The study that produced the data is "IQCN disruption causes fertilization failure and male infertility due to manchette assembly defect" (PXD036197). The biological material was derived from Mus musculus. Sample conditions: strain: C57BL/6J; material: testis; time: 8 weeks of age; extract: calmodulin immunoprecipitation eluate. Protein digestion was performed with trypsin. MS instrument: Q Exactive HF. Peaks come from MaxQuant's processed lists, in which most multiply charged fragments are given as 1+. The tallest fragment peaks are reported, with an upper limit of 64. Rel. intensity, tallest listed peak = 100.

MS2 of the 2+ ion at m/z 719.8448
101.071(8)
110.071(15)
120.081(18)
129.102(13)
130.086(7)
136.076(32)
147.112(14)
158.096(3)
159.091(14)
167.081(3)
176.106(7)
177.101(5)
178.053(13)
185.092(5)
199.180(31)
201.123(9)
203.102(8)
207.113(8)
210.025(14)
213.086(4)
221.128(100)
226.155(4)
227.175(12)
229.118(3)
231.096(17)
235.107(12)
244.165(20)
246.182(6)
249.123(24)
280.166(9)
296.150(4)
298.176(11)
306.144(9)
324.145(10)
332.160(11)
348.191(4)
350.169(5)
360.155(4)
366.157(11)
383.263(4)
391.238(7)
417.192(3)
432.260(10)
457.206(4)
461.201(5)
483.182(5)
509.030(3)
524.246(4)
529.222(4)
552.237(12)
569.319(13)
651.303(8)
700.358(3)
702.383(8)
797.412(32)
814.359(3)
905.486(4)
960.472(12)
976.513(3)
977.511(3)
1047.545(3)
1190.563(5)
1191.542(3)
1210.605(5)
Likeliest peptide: TFTEYPMHWVK, 99%
Chemical formula: C69H95N15O17S; Error: -0.0 ppm; Cleavages seen: 9 of 10; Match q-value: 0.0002; Neutral mass: 1437.675 Da; Order not fixed by the main ion series: T1-F2
Ion assignments: 221.128: a2 | 797.412: y6 | 136.076: immonium Y | 249.123: b2 | 120.081: immonium F | 231.096: int. TE | 110.071: immonium H | 159.091: immonium W | 147.112: y1 | 569.319: y4 | 129.102: y1-H2O | 552.237: int. PMHW | 960.472: y7 | 332.160: b3-H2O | 366.157: int. PMH | 432.260: y3 | 324.145: int. HW | 651.303: int. PMHWV | 203.102: int. TE-CO | 130.086: y1-NH3 | 246.182: y2 | 461.201: b4-H2O | 350.169: b3 | 1190.563: y9 | 213.086: int. TE-H2O | 296.150: int. HW-CO | 529.222: int. YPMH | 700.358: y5